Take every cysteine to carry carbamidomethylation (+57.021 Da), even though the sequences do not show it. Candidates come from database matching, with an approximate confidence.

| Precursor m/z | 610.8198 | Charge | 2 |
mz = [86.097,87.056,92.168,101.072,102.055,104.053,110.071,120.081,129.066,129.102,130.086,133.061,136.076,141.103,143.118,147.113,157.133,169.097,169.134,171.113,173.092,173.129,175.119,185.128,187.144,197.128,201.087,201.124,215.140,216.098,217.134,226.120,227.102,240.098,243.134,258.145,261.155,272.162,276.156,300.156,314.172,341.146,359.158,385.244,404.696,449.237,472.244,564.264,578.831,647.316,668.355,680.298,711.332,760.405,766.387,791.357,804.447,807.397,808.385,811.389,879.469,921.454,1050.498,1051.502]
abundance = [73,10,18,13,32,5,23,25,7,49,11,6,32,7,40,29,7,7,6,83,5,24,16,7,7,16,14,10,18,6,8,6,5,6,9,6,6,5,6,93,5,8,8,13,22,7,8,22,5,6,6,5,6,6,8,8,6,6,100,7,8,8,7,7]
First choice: VAEIPFN[Deamidated]STNK (98%)
PTMs: deamidation on N7; Chemical formula: C54H85N13O19; Mass error: +13.6 ppm; Intensity explained: 65%
Ions assigned: 86.097 (imm. L/I), 87.056 (imm. N), 102.055 (imm. E), 120.081 (imm. F), 129.102 (y(1)-H2O+), 130.086 (y(1)-NH3+), 143.118 (a(2)+), 147.113 (y(1)+), 171.113 (b(2)+), 173.092 (int. AE-CO), 201.087 (int. AE), 215.140 (int. EI-CO), 216.098 (int. TN), 243.134 (int. EI), 261.155 (y(2)+), 272.162 (a(3)+), 300.156 (b(3)+), 314.172 (int. AEI), 404.696 (y(7)++), 449.237 (y(4)+), 564.264 (y(5)+), 711.332 (y(6)+), 791.357 (y(7)-NH3+), 808.385 (y(7)+)

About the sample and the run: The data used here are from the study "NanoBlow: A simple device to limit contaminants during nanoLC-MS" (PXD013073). Material from Mus musculus was analysed. Sample conditions: material: brain tryptic digest; dose: 100 ng peptide injected. Peptides were produced with trypsin as the protease. Fragmentation: HCD; instrument: Q Exactive.